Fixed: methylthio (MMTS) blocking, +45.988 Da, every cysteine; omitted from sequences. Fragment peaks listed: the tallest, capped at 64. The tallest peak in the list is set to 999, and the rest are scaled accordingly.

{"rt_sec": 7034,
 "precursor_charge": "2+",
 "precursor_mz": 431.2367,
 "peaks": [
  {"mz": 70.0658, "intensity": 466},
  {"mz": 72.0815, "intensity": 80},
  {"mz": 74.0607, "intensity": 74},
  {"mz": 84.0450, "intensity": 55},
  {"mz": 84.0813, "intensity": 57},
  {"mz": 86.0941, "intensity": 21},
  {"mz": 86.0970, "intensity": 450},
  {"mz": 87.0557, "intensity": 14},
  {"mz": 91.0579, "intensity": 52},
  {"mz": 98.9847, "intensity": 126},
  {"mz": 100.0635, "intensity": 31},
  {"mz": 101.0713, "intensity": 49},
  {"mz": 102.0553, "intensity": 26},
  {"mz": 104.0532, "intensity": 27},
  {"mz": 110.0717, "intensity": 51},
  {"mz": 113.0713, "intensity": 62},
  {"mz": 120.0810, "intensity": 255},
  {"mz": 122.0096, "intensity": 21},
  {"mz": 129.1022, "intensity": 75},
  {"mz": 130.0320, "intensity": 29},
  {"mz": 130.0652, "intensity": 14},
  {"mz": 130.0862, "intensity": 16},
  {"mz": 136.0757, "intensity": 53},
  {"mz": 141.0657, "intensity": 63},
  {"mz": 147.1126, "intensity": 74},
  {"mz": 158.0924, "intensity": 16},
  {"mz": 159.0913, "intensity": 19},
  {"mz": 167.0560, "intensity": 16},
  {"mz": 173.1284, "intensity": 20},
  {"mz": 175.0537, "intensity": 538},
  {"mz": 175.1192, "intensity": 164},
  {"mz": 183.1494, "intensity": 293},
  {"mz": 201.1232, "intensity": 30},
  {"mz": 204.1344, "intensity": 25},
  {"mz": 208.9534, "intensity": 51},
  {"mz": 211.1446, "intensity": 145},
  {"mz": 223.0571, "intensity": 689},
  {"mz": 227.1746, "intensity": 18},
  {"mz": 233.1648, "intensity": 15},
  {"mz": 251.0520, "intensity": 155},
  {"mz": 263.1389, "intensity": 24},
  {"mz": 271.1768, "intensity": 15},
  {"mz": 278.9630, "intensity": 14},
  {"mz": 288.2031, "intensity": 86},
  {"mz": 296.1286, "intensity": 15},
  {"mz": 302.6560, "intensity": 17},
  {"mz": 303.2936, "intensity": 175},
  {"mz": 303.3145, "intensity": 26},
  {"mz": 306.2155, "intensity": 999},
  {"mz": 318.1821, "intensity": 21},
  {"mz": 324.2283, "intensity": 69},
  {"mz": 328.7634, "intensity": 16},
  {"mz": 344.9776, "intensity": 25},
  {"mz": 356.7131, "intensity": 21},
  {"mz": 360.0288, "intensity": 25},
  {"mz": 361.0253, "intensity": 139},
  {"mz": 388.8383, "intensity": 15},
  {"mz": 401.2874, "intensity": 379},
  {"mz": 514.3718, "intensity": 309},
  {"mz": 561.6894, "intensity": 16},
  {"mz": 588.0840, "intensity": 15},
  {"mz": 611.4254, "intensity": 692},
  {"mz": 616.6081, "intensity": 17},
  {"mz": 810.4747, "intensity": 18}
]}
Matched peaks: y(5)^2 = 306.2155, y(5) = 611.4254, a(2) = 223.0571, immonium P = 70.0658, immonium L/I = 86.0970, y(3) = 401.2874, y(4) = 514.3718, int PL-CO = 183.1494, y(1) = 175.1192, b(2) = 251.0520, int PL = 211.1446, y(2) = 288.2031, a(1) = 74.0607, int PLL = 324.2283, int LL = 227.1746, y(1)-NH3 = 158.0924, y(2)-NH3 = 271.1768
Top hit: TCPLLLR, very high
Formula: C37H68N10O9S2
Theoretical neutral mass: 860.4612 Da
Precursor mass error: -2.7 ppm
Share of listed intensity explained: 66%
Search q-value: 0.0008
Measured neutral mass: 860.459 Da
Order taken from the database: T1-C2

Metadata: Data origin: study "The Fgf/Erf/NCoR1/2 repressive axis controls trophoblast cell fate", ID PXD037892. Taxon: Mus musculus. The sample: strain: TSGFP trophoblast stem cell line; material: trophoblast stem cells; genotype: Tbl1x-3xFlag overexpression; treatment: PD0325901; dose: 3 µM; extract: anti-FLAG co-immunoprecipitation of nuclear extract, on-bead digest; method: Q Exactive HF. Protease used: trypsin. Fragmentation technique: HCD.